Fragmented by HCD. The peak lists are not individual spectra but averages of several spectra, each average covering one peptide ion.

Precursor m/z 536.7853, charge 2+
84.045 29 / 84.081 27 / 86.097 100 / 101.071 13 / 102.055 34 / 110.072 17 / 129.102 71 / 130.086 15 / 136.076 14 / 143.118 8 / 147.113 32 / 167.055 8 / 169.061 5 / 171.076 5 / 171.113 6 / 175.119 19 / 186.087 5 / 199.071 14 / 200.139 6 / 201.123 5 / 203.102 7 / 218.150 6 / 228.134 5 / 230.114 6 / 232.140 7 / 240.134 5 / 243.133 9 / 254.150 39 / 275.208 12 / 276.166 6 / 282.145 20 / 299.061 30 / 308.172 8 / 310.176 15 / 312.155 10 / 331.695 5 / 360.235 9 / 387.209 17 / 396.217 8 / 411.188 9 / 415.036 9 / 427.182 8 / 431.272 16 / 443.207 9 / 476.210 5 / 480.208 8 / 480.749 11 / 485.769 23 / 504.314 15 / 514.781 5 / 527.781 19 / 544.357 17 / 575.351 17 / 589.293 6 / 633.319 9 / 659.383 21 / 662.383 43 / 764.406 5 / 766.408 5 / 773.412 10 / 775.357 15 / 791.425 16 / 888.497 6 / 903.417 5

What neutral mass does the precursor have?
1071.556 Da, the result of (m/z minus 1.00728) times 2.

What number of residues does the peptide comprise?
10 residues in total.

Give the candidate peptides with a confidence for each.
1. Q(pyro)GIESATQKK (secure, 99%)

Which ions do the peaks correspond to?
a1 84.05 | imm K-NH3 84.08 | imm L/I 86.10 | imm Q 101.07 | imm E 102.06 | y1-H2O 129.10 | y1-NH3 130.09 | int GI-CO 143.12 | y1 147.11 | b2 169.06 | int GI 171.11 | int TQ 230.11 | int IE 243.13 | a3 254.15 | y2 275.21 | b3 282.15 | y6^2 331.70 | y7-H2O^2 387.21 | y7^2 396.22 | b4 411.19 | b5-H2O 480.21 | y4 504.31 | prec-H2O^2 527.78 | y5 575.35 | y6 662.38 | y7-H2O 773.41 | y7 791.43

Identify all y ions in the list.
y1, y2, y4, y5, y6 and y7.

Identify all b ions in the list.
b2, b3 and b4.

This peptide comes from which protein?
Nucleotide-binding protein YajQ (yajQ, P0A8E7), residues 100 to 109.

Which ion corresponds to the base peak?
The signal at m/z 86.097 corresponds to imm L/I, namely the immonium ion of leucine or isoleucine.